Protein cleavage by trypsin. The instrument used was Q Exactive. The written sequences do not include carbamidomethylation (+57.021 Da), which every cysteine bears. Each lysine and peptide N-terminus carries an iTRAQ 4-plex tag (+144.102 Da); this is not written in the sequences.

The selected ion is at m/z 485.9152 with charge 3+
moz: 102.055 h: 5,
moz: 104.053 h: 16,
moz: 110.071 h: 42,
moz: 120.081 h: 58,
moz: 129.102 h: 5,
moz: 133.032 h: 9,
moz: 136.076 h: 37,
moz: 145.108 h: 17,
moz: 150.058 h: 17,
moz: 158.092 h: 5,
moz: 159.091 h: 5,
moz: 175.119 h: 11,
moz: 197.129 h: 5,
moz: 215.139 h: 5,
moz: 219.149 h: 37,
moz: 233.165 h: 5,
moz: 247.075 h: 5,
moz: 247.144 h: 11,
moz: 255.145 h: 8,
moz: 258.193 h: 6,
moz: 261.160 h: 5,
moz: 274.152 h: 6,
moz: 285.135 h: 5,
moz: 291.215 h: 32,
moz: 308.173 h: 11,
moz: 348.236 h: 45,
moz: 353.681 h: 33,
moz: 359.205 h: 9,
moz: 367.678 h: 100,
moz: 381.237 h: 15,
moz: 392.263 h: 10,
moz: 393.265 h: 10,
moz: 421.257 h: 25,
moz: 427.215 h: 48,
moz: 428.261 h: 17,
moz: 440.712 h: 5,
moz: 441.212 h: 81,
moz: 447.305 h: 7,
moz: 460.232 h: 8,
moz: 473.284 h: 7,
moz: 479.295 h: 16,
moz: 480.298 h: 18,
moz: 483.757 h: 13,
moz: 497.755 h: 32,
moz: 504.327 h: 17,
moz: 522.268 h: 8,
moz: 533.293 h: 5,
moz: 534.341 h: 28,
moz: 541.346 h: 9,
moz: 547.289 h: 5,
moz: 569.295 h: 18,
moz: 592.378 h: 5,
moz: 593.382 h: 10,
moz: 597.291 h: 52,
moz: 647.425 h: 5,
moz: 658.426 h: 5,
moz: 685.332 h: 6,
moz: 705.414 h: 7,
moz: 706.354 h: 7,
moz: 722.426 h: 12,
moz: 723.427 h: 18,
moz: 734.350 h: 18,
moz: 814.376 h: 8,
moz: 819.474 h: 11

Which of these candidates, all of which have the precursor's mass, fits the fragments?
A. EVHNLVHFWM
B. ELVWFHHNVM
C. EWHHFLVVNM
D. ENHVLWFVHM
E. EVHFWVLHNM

C, that is, EWHHFLVVNM.

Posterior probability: 99%
Ion assignments: 102.06 = imm. E | 104.05 = imm. M | 110.07 = imm. H | 120.08 = imm. F | 145.11 = intact tag | 150.06 = y_1+ | 159.09 = imm. W | 233.17 = int. FL-CO | 247.08 = y_2-NH3+ | 261.16 = int. FL | 274.15 = b_1+ | 285.14 = int. HF | 367.68 = b_4++ | 441.21 = b_5++ | 460.23 = b_2+ | 497.76 = b_6++ | 547.29 = b_7++ | 569.30 = a_3+ | 597.29 = b_3+ | 706.35 = a_4+ | 734.35 = b_4+